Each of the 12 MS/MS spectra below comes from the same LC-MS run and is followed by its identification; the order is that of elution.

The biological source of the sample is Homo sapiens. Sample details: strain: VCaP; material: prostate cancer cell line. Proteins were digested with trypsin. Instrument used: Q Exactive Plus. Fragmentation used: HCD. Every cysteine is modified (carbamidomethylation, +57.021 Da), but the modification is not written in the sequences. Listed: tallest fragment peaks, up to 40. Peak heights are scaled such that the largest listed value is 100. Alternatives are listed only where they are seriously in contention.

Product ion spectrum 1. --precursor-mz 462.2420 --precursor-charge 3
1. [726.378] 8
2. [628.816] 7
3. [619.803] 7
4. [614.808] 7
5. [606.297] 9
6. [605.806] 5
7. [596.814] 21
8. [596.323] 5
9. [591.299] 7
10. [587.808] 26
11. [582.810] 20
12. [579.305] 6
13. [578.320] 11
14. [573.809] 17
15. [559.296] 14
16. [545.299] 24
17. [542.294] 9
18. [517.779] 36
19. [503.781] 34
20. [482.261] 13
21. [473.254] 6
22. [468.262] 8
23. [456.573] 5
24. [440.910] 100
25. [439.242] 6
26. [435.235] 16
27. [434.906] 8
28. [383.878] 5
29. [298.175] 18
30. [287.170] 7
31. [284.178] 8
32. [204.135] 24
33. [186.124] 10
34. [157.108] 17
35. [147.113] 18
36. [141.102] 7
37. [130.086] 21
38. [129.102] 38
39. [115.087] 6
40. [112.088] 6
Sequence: RPAGGRPSPSAM[Oxidation]GK [99%]
Protein's organism: Homo sapiens
What each peak is: 147.11 = y1, 204.14 = y2, 606.30 = y6, 614.81 = y13++, 439.24 = b5, 298.18 = b6++, 482.26 = b10++, 517.78 = b11++, 591.30 = b12++, 619.80 = b13++, 129.10 = y1-H2O, 130.09 = y1-NH3, 186.12 = y2-H2O, 287.17 = y3-CH4SO, 542.29 = y6-CH4SO, 726.38 = y8-CH4SO, 582.81 = y13-CH4SO++, 605.81 = y13-H2O++, 578.32 = b6-NH3, 473.25 = b10-H2O++, 440.91 = parent-CH4SO+++, 112.09 = imm. R-NH3

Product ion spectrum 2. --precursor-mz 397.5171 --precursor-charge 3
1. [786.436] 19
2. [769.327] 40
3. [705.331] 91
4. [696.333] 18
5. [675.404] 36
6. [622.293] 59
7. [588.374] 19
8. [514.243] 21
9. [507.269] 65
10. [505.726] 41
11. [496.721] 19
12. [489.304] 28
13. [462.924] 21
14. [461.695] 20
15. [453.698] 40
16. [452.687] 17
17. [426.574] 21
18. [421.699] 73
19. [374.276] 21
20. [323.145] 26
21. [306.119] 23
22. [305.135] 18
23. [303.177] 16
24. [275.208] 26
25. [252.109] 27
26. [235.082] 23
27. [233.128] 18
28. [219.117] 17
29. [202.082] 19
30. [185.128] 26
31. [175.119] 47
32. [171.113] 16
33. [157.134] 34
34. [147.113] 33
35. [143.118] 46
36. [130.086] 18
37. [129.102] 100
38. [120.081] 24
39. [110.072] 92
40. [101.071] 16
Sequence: VANHM[Oxidation]DGFQR [99%]
Protein's organism: Homo sapiens
What each peak is: 175.12 = y1, 303.18 = y2, 507.27 = y4, 622.29 = y5, 769.33 = y6, 453.70 = y7++, 171.11 = b2, 705.33 = y6-CH4SO, 421.70 = y7-CH4SO++, 143.12 = a2, 323.15 = internal-ANH, 101.07 = imm. Q, 110.07 = imm. H, 120.08 = imm. F

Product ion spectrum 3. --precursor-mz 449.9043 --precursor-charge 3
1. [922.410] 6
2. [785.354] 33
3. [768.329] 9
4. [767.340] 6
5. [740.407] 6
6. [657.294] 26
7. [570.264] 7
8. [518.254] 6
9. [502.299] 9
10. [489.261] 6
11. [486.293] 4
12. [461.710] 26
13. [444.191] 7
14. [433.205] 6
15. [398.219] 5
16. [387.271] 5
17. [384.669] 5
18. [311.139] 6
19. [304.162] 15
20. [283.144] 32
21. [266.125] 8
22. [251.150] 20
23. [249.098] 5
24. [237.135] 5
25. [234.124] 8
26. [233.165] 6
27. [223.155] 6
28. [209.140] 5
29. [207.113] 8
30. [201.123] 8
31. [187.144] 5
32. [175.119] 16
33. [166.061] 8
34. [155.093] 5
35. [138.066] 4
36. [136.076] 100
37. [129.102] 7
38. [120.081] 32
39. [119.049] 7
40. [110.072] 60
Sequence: SFHHVTHDLVR [90%]
Protein's organism: Homo sapiens
What each peak is: 175.12 = y1, 387.27 = y3, 502.30 = y4, 740.41 = y6, 207.11 = a2, 110.07 = imm. H, 120.08 = imm. F
Further peaks fit a co-eluting peptide: YFLHQSHEER, charge 3, m/z 449.22; its peaks: 304.16 = y2, 311.14 = b2, 433.21 = y3, 570.26 = y4, 657.29 = y5, 785.35 = y6, 922.41 = y7

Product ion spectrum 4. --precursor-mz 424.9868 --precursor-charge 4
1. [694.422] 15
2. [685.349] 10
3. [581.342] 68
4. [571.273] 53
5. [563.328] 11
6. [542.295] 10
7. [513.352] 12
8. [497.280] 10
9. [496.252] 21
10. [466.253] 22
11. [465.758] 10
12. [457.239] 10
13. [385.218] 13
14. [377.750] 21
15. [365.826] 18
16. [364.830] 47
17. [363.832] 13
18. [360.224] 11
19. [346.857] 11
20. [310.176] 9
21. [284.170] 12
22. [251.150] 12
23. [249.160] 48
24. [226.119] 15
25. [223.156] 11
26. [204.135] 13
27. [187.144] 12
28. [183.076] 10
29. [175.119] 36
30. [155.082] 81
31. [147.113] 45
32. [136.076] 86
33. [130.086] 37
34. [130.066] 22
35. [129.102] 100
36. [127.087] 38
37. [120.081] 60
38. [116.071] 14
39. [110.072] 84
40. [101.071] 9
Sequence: AQSTLIHHQAIHGVGK [90%]
Protein's organism: Homo sapiens
What each peak is: 147.11 = y1, 204.14 = y2, 360.22 = y4, 497.28 = y5, 542.30 = y10++, 129.10 = y1-H2O, 130.09 = y1-NH3, 183.08 = b2-NH3, 101.07 = imm. Q, 110.07 = imm. H

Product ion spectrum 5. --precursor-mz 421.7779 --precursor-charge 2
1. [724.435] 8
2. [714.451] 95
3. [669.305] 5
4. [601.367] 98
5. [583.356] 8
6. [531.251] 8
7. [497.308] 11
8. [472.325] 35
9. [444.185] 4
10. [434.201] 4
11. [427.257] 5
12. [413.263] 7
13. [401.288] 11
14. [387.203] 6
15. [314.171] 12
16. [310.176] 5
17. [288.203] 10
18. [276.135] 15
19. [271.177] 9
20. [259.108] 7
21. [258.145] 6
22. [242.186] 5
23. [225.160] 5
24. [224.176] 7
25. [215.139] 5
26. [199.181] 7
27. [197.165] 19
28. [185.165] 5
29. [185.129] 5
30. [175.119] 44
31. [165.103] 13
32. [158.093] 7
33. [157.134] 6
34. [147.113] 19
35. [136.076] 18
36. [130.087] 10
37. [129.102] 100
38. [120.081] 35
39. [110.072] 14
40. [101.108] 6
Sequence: KLEALIR [99%]
Protein's organism: Homo sapiens
What each peak is: 175.12 = y1, 288.20 = y2, 401.29 = y3, 472.33 = y4, 601.37 = y5, 714.45 = y6, 242.19 = b2, 158.09 = y1-NH3, 271.18 = y2-NH3, 583.36 = y5-H2O, 224.18 = b2-H2O, 225.16 = b2-NH3, 101.11 = a1, 413.26 = parent-NH3++, 157.13 = internal-AL-CO, 185.13 = internal-AL, 314.17 = internal-LEA, 427.26 = internal-LEAL

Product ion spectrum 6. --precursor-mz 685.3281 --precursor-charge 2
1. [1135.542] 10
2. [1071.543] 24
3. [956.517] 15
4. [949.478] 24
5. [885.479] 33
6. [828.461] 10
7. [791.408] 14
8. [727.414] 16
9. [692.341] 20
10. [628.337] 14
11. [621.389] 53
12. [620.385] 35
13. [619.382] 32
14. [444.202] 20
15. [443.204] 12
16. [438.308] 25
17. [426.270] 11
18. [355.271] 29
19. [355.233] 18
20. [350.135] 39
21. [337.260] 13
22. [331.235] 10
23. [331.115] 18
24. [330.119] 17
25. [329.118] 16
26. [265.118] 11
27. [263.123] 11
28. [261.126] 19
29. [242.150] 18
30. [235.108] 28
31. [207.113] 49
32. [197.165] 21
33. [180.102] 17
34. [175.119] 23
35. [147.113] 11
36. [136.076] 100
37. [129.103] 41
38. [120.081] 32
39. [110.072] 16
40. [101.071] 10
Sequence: YADAGTVQEM[Oxidation]LR [99%]
Protein's organism: Homo sapiens
What each peak is: 175.12 = y1, 692.34 = y5, 791.41 = y6, 949.48 = y8, 1135.54 = y10, 235.11 = b2, 350.14 = b3, 628.34 = y5-CH4SO, 727.41 = y6-CH4SO, 828.46 = y7-CH4SO, 885.48 = y8-CH4SO, 956.52 = y9-CH4SO, 1071.54 = y10-CH4SO, 207.11 = a2, 101.07 = imm. Q, 136.08 = imm. Y

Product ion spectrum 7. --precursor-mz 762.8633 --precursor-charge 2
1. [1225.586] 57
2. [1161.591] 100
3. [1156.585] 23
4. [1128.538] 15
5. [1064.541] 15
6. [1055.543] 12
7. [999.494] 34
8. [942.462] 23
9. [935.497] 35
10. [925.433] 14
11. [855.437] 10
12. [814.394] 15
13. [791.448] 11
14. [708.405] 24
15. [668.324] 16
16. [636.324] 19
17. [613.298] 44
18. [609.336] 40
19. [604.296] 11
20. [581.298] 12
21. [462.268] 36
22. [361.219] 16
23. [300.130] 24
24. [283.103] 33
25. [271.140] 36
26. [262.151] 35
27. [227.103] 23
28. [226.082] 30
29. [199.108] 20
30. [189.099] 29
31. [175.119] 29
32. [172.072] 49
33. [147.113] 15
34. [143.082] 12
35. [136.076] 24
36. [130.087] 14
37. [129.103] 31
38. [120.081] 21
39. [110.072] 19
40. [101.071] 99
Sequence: GNQPEGSM[Oxidation]VFTVSR [99%]
Protein's organism: Homo sapiens
What each peak is: 175.12 = y1, 262.15 = y2, 361.22 = y3, 462.27 = y4, 609.34 = y5, 708.41 = y6, 855.44 = y7, 999.49 = y9, 1128.54 = y10, 1225.59 = y11, 613.30 = y11++, 172.07 = b2, 300.13 = b3, 935.50 = y9-CH4SO, 1064.54 = y10-CH4SO, 1161.59 = y11-CH4SO, 581.30 = y11-CH4SO++, 604.30 = y11-H2O++, 668.32 = y12-H2O++, 283.10 = b3-NH3, 199.11 = internal-PE-CO, 227.10 = internal-PE, 101.07 = imm. Q, 120.08 = imm. F

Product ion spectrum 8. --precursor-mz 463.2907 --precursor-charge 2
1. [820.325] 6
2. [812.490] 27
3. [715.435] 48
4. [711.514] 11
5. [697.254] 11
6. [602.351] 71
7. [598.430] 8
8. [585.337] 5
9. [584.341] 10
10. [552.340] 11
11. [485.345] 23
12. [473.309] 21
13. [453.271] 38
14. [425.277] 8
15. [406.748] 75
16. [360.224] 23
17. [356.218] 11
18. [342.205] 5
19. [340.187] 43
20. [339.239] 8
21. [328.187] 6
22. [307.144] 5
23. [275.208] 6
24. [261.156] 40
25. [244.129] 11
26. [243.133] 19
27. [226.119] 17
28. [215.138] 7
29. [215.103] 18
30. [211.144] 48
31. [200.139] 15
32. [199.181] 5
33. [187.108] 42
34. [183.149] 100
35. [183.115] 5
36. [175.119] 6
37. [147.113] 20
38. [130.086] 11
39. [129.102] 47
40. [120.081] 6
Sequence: IPIEIVNK [99%]
Protein's organism: Homo sapiens
What each peak is: 147.11 = y1, 261.16 = y2, 360.22 = y3, 473.31 = y4, 602.35 = y5, 715.44 = y6, 812.49 = y7, 406.75 = y7++, 211.14 = b2, 453.27 = b4, 129.10 = y1-H2O, 130.09 = y1-NH3, 244.13 = y2-NH3, 584.34 = y5-H2O, 183.15 = a2, 425.28 = a4, 215.14 = internal-IE-CO, 243.13 = internal-IE, 340.19 = internal-PIE, 342.21 = internal-EIV, 356.22 = internal-IEI, 552.34 = internal-PIEIV

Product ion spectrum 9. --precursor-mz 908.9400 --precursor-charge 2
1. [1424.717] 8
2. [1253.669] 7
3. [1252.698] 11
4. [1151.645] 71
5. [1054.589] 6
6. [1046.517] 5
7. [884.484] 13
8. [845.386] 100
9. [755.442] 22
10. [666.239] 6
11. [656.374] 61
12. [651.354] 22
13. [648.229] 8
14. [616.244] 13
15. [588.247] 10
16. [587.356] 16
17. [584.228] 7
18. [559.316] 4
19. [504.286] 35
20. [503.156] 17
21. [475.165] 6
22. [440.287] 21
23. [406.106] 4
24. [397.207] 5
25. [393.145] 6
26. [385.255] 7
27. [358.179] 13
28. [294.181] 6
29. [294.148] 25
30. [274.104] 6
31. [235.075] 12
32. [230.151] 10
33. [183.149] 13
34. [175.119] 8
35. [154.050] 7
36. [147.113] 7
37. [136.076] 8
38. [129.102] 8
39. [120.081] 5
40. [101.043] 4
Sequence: SM[Oxidation]GTGDTPGLEVPSSPLR [99%]
Protein's organism: Homo sapiens
What each peak is: 175.12 = y1, 385.26 = y3, 559.32 = y5, 656.37 = y6, 755.44 = y7, 884.48 = y8, 1054.59 = y10, 1151.65 = y11, 1252.70 = y12, 235.08 = b2, 393.15 = b4, 666.24 = b7, 648.23 = b7-H2O, 274.10 = internal-TGD, 397.21 = internal-PGLE

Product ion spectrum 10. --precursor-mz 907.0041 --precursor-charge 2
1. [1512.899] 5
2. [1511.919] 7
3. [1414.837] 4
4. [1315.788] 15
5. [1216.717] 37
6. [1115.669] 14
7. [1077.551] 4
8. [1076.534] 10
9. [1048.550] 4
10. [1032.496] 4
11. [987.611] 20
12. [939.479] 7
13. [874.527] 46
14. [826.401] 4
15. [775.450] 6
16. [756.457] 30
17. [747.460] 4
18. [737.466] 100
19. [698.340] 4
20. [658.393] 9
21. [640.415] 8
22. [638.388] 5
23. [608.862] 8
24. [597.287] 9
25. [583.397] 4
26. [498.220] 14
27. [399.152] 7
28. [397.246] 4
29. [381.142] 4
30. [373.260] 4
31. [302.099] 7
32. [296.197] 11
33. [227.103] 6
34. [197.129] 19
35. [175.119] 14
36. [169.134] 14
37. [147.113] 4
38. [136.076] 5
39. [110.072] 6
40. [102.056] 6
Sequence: DGEPVVTQLHPGPIVVR [99%]
Protein's organism: Homo sapiens
What each peak is: 175.12 = y1, 373.26 = y3, 583.40 = y5, 640.42 = y6, 737.47 = y7, 874.53 = y8, 987.61 = y9, 1115.67 = y10, 1216.72 = y11, 608.86 = y11++, 1315.79 = y12, 658.39 = y12++, 1511.92 = y14, 756.46 = y14++, 302.10 = b3, 399.15 = b4, 498.22 = b5, 597.29 = b6, 698.34 = b7, 826.40 = b8, 939.48 = b9, 1076.53 = b10, 381.14 = b4-H2O, 1048.55 = a10, 169.13 = internal-PV-CO, 197.13 = internal-PV, 227.10 = internal-EP, 296.20 = internal-PVV, 397.25 = internal-PVVT, 638.39 = internal-PVVTQL, 102.06 = imm. E, 110.07 = imm. H

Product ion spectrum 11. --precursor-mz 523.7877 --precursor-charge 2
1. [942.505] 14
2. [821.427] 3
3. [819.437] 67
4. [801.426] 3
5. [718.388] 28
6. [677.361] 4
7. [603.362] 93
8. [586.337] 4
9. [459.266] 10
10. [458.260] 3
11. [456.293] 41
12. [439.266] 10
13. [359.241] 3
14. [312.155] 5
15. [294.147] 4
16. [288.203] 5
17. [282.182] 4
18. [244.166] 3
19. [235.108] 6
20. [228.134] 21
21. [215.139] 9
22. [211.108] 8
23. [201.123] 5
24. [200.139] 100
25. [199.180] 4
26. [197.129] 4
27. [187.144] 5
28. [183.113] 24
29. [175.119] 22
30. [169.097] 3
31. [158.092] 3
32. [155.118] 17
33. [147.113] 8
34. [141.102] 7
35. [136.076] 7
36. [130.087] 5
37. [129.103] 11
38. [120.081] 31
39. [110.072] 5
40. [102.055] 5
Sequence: NLTDFPALR [99%]
Protein's organism: Homo sapiens
What each peak is: 175.12 = y1, 288.20 = y2, 359.24 = y3, 456.29 = y4, 603.36 = y5, 718.39 = y6, 819.44 = y7, 228.13 = b2, 158.09 = y1-NH3, 439.27 = y4-NH3, 586.34 = y5-NH3, 801.43 = y7-H2O, 211.11 = b2-NH3, 312.16 = b3-NH3, 200.14 = a2, 141.10 = internal-PA-CO, 169.10 = internal-PA, 187.14 = internal-LT-CO, 197.13 = internal-LT-H2O, 215.14 = internal-LT, 282.18 = internal-PAL, 120.08 = imm. F

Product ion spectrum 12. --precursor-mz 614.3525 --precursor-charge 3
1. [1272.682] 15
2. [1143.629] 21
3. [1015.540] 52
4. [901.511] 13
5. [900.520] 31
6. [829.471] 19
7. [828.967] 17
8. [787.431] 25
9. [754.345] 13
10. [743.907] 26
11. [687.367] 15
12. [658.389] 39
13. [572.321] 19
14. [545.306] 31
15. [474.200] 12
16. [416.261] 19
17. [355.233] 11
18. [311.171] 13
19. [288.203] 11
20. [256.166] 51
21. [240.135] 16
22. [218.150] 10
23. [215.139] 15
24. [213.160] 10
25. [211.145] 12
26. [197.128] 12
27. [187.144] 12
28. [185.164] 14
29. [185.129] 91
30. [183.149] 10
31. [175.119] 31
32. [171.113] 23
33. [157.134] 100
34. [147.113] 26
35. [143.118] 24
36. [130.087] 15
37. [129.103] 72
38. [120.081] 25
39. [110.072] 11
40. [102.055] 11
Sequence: ALAVLTEKDLELEQLR [99%]
Protein's organism: Homo sapiens
What each peak is: 175.12 = y1, 288.20 = y2, 416.26 = y3, 545.31 = y4, 658.39 = y5, 787.43 = y6, 900.52 = y7, 1015.54 = y8, 1143.63 = y9, 572.32 = y9++, 1272.68 = y10, 687.37 = y11++, 743.91 = y12++, 828.97 = y14++, 185.13 = b2, 256.17 = b3, 355.23 = b4, 157.13 = a2, 143.12 = internal-AV-CO, 171.11 = internal-AV, 185.16 = internal-VL-CO, 187.14 = internal-LT-CO, 197.13 = internal-LT-H2O, 213.16 = internal-VL, 215.14 = internal-LT, 102.06 = imm. E, 829.47 = y14++ M+1